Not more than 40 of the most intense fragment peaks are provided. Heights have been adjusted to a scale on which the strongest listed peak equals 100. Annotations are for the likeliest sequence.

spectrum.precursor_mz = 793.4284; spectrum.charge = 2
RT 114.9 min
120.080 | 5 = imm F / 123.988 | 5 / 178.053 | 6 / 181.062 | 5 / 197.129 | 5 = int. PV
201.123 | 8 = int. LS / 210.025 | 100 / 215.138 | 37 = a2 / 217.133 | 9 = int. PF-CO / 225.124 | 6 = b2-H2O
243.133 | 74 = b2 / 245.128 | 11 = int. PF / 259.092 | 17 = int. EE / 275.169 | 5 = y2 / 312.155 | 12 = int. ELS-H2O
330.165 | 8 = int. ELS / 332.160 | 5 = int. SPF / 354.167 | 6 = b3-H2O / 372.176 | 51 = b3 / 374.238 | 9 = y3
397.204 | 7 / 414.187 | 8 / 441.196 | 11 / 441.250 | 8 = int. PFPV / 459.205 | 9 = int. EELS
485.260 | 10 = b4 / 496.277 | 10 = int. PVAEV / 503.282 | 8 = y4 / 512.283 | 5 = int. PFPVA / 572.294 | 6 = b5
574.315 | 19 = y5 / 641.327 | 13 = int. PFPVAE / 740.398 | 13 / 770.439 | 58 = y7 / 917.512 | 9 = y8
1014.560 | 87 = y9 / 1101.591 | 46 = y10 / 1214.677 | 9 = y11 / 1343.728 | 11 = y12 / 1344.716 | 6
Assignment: IEELSPFPVAEVQK - 99%
Calculated monoisotopic mass: 1584.8399 Da
Error: +1.5 ppm
Share of listed intensity explained: 78%
Cleavages seen: 10 of 13

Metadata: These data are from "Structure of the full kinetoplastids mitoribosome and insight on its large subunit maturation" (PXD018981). Organisms in this study: Leishmania tarentolae and Trypanosoma cruzi cruzi. Digestion of the proteins employed trypsin. Instrument | Q Exactive.